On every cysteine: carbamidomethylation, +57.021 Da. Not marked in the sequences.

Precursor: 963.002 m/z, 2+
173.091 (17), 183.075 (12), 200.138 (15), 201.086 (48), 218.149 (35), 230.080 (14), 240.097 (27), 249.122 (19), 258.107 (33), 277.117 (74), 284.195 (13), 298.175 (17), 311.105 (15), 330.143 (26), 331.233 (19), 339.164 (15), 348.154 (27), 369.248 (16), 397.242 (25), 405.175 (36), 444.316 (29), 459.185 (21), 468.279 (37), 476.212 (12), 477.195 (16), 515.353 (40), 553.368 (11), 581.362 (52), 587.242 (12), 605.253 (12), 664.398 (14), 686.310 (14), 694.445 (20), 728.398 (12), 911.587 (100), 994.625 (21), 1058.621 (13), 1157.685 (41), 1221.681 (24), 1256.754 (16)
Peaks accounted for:
218.15  y2
331.23  y3
444.32  y4
515.35  y5
911.59  y9
1058.62  y10
1221.68  y11
201.09  b2
348.15  b3
477.20  b4
605.25  b5
200.14  y2-18
994.63  y10-64
1157.69  y11-64
1256.75  y12-64
183.08  b2-18
330.14  b3-18
459.19  b4-18
587.24  b5-18
686.31  b6-18
173.09  a2
240.10  internal-EQ-18
249.12  internal-FE-28
258.11  internal-EQ
277.12  internal-FE
284.20  internal-LVA
298.18  internal-PSL
311.11  internal-YM[Oxidation]
369.25  internal-ALIA
397.24  internal-PSLV
405.18  internal-FEQ
468.28  internal-PSLVA
476.21  internal-AFEQ
581.36  internal-PSLVAL
Match: EAFEQVYM[Oxidation]PSLVALIAK
Reliability: high, 99%
Modified residues: oxidation on M8
Calculated mass: 1924.0016 Da
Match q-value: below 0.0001
Protein: Adenylosuccinate lyase (Fjoh_5015, A5F9V7)
Measured neutral mass: 1923.989 Da
Residues whose order the peaks leave open: E1-A2, P9-V12, A16-K17

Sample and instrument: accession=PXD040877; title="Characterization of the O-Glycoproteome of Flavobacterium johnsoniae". organism=Flavobacterium johnsoniae UW101. Conditions of this sample: strain: UW101; material: soluble fraction; extract: SDS-PAGE gel bands, trypsin digest. The protease used was trypsin. Data acquired on Orbitrap Fusion Lumos.